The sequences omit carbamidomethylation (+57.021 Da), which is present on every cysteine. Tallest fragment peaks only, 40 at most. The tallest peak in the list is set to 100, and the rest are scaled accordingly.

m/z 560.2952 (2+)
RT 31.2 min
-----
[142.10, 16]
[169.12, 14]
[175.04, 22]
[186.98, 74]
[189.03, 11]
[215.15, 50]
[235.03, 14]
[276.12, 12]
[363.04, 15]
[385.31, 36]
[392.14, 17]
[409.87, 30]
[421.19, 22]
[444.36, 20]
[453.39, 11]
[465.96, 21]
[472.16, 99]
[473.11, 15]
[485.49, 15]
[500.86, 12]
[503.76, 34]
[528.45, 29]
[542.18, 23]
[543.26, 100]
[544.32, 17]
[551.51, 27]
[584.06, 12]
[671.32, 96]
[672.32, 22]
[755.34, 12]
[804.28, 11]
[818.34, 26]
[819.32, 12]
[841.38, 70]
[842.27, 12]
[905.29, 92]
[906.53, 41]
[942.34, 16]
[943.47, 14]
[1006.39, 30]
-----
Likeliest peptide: ITSM(+15.99)QASPIR
Certainty: 0.99
Modified residues: oxidation on M4; Calculated mass: 1118.5754 Da; Order not shown by the fragments: P8-I9
Peak assignments: 175.04 is y1; 385.31 is y3; 472.16 is y4; 543.26 is y5; 671.32 is y6; 818.34 is y7; 409.87 is y7^2+; 905.29 is y8; 453.39 is y8^2+; 1006.39 is y9; 503.76 is y9^2+; 215.15 is b2; 186.98 is a2; 421.19 is a4; 804.28 is a8; 551.51 is precursor-H2O^2+; 473.11 is y4 isotope; 544.32 is y5 isotope; 672.32 is y6 isotope; 819.32 is y7 isotope

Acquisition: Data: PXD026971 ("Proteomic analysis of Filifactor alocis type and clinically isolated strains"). This one is from Filifactor alocis. Sample conditions: material: cells; medium: fastidious anaerobe agar; time: 3 days; extract: tryptic digest (PreOmics iST). The protease used was trypsin. Fragmentation was carried out by HCD, with Orbitrap Fusion as the instrument. Fragment tolerance: 0.5 m/z.